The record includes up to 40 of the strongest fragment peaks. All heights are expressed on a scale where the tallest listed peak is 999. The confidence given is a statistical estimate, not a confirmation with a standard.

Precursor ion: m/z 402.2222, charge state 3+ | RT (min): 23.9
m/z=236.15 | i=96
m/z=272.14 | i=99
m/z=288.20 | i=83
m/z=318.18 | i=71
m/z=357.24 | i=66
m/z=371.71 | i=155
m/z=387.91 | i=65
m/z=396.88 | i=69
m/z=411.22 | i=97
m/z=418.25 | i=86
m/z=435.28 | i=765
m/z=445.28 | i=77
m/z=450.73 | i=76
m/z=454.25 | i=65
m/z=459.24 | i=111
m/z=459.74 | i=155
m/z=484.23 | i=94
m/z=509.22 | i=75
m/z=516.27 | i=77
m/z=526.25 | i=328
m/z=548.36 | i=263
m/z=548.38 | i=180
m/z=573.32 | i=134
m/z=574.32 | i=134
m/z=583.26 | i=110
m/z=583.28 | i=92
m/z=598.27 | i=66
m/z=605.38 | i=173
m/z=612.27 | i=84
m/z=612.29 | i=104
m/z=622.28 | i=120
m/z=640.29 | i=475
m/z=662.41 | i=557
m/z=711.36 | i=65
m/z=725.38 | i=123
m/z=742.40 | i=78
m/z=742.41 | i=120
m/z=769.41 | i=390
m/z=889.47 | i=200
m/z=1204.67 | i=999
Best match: RRDDGGLFLR
ID confidence: near certain, 99%
Modifications: none; Calculated mass: 1203.6473 Da; Intensity explained: 61%; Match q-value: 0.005; Residues whose order the peaks leave open: R1-D4, L9-R10
What each peak is: {"y2": 288.20, "y3": 435.28, "y4": 548.36, "y5": 605.38, "y6": 662.41, "b4^2+": 272.14, "b8^2+": 459.24, "y3-NH3": 418.25, "y9-NH3^2+": 516.27, "b3-NH3": 411.22, "b4-NH3": 526.25, "b5-NH3": 583.26, "b6-NH3": 640.29, "b8-NH3^2+": 450.73, "precursor": 1204.67, "int GLF": 318.18}

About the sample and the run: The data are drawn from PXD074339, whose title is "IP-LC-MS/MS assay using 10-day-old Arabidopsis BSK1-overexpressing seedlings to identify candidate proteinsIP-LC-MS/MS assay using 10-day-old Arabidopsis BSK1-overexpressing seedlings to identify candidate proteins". Sample species: Arabidopsis thaliana. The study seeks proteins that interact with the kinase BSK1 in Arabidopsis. Recorded for this sample: material: seedlings; time: 10 days; extract: anti-GFP immunoprecipitation. For digestion, trypsin was used. The instrument was timsTOF Pro, and the fragmentation method was CID.